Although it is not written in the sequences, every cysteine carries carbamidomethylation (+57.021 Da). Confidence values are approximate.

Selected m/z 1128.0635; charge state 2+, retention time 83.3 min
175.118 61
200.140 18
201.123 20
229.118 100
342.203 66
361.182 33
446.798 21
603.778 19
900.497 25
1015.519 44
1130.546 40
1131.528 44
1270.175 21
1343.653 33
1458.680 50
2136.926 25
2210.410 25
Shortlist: {"VELVENLDNVDDQLNALADR": 0.90}
Mods: none
Calculated mass: 2254.1077 Da
Mass error: +2.1 ppm
Share of listed intensity explained: 73%
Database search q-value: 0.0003
Residues whose order the peaks leave open: V1-E2, V4-L7, N9-V10, Q13-L17, A18-D19
Assigned peaks: 175.118 (y1 +R), 361.182 (y3 +AD), 900.497 (y8), 1015.519 (y9 +D), 1130.546 (y10 +D), 1343.653 (y12 +NV), 1458.680 (y13 +D), 229.118 (b2 +VE), 342.203 (b3 +L), 201.123 (a2)

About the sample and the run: enzyme=trypsin. Spectra were recorded on Q Exactive using HCD fragmentation.